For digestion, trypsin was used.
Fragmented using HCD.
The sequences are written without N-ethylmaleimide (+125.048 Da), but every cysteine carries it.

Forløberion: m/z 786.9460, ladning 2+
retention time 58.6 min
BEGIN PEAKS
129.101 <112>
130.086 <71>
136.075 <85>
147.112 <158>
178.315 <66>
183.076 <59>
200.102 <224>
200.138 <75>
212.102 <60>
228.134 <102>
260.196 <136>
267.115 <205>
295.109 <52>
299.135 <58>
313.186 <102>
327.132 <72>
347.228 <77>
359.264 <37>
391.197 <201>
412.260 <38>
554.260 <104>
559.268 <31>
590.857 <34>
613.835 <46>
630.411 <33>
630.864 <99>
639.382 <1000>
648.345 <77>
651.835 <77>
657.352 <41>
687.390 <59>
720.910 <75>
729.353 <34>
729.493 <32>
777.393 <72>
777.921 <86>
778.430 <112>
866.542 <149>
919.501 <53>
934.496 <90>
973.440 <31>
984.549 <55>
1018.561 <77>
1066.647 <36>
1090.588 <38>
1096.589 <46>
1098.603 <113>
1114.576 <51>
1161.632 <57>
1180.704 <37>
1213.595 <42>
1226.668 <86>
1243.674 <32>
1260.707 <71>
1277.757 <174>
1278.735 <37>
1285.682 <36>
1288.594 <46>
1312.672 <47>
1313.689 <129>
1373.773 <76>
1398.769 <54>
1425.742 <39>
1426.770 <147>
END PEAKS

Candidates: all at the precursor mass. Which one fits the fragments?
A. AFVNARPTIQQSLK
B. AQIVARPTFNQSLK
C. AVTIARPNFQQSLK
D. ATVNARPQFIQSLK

Best fit: B
Matched fragment ions of the b and y series: 9 for A, 21 for B, 9 for C and 9 for D.

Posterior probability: 0.99
Annotated peaks: b6 at 639.382 | b2 at 200.102 | y1 at 147.112 | b13 at 1426.770 | y2 at 260.196 | b12 at 1313.689 | b10 at 1098.603 | y1-18 at 129.101 | precursor-17^2 at 778.430 | b3 at 313.186 | y11^2 at 630.864 | y8 at 934.496 | b11 at 1226.668 | b12-18^2 at 648.345 | y3 at 347.228 | y12 at 1373.773 | y1-17 at 130.086 | y11 at 1260.707 | y12^2 at 687.390 | b2-17 at 183.076 | y10 at 1161.632 | b9 at 984.549 | b11^2 at 613.835 | b12^2 at 657.352 | y9 at 1090.588 | b4 at 412.260 | y11-17 at 1243.674